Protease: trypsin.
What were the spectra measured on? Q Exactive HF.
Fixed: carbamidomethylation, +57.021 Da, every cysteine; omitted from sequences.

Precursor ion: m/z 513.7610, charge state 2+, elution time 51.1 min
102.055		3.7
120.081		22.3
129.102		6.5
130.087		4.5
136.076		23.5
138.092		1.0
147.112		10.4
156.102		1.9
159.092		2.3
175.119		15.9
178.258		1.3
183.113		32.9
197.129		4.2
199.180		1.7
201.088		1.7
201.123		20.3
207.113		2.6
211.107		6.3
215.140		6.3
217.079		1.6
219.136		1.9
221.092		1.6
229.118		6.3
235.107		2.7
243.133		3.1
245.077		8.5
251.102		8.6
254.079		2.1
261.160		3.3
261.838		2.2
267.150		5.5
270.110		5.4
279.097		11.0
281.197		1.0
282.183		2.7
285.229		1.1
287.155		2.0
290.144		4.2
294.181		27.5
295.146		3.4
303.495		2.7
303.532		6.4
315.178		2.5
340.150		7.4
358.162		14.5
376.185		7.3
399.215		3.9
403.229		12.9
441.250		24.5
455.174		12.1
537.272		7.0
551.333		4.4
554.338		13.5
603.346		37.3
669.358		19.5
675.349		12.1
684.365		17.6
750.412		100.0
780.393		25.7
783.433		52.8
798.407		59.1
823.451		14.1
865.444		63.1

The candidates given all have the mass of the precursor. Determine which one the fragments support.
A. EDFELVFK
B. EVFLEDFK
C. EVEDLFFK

It's C: EVEDLFFK.

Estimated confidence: 0.99
Assignments: [(798.407, "y6"), (294.181, "y2"), (780.393, "y6-H2O"), (441.250, "y3"), (120.081, "Imm-F"), (201.123, "a2"), (669.358, "y5"), (358.162, "b3"), (554.338, "y4"), (455.174, "b4-H2O"), (147.112, "y1"), (340.150, "b3-H2O"), (376.185, "int. DLF"), (129.102, "y1-H2O"), (229.118, "b2"), (211.107, "b2-H2O"), (130.087, "y1-NH3"), (102.055, "a1")]
Further peaks fit a co-eluting peptide: YDFSLLDR, 2+, precursor 514.76. Ions: y1 175.119, b2 279.097, y2 290.144, y3 403.229, y5 603.346, y6 750.412, y7 865.444